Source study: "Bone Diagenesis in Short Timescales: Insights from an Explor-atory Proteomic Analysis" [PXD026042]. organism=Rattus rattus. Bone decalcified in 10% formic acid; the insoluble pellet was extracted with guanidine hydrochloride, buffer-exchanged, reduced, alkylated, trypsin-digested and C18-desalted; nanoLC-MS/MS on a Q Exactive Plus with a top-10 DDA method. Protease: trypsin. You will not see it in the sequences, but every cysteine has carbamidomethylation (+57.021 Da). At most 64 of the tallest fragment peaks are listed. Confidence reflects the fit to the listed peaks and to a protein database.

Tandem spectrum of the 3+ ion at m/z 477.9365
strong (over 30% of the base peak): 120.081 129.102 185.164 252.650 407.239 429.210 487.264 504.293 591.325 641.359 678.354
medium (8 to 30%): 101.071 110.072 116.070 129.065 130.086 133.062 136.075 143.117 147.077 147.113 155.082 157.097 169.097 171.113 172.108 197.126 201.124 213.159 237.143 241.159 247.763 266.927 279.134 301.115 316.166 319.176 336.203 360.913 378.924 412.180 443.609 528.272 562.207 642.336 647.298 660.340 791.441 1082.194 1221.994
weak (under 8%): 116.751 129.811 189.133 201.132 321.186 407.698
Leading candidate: LVKGQDLSSPAFR(+14.02)
Posterior probability: 0.90
Lower-ranked matches: none in contention
Precursor mass error: -0.3 ppm; Matched intensity: 59%; Bonds covered: 8 of 12; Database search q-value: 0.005; Order not shown by the fragments: L1-V2, K3-D6
Peak identities:
mz,ion
504.293,y(4)
120.081,imm F
678.354,y(6)
407.239,y(3)
252.650,y(4)++
185.164,a(2)
641.359,b(6)
429.210,internal KGQD
591.325,y(5)
487.264,y(4)-NH3
319.176,y(2)-NH3
172.108,y(1)-NH3
169.097,internal PA
213.159,b(2)
201.124,internal LS
336.203,y(2)
301.115,internal GQD
316.166,internal PAF
101.071,imm Q
660.340,y(6)-H2O
791.441,y(7)
189.133,y(1)
321.186,b(6)++